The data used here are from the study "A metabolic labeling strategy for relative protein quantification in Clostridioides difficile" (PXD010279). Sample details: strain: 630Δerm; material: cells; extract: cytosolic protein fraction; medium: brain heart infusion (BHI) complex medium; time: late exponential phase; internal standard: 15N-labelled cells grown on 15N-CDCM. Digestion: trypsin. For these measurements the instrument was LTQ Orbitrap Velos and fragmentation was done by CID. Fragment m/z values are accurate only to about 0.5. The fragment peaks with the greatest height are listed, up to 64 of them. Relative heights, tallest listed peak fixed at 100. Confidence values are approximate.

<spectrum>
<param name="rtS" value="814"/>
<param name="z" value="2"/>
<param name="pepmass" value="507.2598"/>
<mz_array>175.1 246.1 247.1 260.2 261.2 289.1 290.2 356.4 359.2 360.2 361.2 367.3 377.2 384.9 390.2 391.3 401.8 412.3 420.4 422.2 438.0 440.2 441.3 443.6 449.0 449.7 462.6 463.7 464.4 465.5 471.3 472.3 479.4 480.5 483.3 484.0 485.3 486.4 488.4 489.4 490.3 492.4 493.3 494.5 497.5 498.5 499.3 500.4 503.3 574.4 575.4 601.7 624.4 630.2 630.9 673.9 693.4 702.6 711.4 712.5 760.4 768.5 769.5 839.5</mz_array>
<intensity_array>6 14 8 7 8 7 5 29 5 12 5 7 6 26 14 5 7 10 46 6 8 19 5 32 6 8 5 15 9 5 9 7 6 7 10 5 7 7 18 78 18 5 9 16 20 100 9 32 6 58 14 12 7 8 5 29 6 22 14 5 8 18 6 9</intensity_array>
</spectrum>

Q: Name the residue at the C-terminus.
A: Arginine, R.

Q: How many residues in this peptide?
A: 10 residues in total.

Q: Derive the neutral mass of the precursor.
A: 1012.505 Da, the result of (m/z minus 1.00728) times 2.

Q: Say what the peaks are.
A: 390.2 -> y3 +NTR, 503.3 -> y4 +L, 574.4 -> y5 +A, 711.4 -> y6 +H, 356.4 -> y6++, 768.5 -> y7 +G, 384.9 -> y7++, 463.7 -> y9++ +SA, 246.1 -> b3 +SSA, 440.2 -> b5 +GH, 624.4 -> b7 +AL, 485.3 -> y4-H2O, 693.4 -> y6-H2O, 422.2 -> b5-H2O, 493.3 -> b6-H2O, 483.3 -> a6, 420.4 -> y8++ or b9++, 839.5 -> y8 or b9, 498.5 -> precursor-H2O++, 391.3 -> y3 isotope, 441.3 -> b5 isotope, 575.4 -> y5 isotope, 712.5 -> y6 isotope, 769.5 -> y7 isotope

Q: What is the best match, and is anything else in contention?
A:
  SSAGHALNTR [0.99]

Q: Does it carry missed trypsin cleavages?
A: Count: 0.